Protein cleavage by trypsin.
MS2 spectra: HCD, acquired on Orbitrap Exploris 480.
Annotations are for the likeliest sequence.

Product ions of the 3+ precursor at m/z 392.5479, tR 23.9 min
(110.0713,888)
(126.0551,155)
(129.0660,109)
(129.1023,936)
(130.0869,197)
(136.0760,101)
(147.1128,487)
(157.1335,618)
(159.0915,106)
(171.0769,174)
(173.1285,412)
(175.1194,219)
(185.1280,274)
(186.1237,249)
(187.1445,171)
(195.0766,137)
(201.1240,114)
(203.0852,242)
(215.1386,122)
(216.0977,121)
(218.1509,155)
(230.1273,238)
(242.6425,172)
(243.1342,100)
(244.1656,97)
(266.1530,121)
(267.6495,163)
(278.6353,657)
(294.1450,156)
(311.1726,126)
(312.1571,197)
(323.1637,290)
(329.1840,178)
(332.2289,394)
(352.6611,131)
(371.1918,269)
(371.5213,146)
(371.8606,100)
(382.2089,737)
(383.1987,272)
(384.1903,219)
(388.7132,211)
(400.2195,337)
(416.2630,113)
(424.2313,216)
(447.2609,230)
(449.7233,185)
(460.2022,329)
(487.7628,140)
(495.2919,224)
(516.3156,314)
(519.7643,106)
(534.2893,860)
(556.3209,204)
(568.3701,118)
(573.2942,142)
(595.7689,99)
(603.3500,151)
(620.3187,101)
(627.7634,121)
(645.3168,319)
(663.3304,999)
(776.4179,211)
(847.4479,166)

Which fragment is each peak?
147.1128 y1, 332.2289 y3, 447.2609 y4, 534.2893 y5, 267.6495 y5++, 663.3304 y6, 776.4179 y7, 388.7132 y7++, 847.4479 y8, 424.2313 y8++, 216.0977 b2, 329.1840 b3, 400.2195 b4, 129.1023 y1-H2O, 130.0869 y1-NH3, 645.3168 y6-H2O, 323.1637 y6-H2O++, 311.1726 b3-H2O, 312.1571 b3-NH3, 382.2089 b4-H2O, 383.1987 b4-NH3, 495.2919 b5-H2O, 157.1335 internal-LA-CO, 173.1285 internal-SL-CO, 185.1280 internal-LA, 186.1237 internal-GK, 201.1240 internal-SL, 215.1386 internal-IE-CO, 243.1342 internal-IE

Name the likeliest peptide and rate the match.
* QSLAIESDGKK (99%)

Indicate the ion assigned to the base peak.
At m/z 663.3304: y6, corresponding to the last 6 residues (ESDGKK), charge 1+.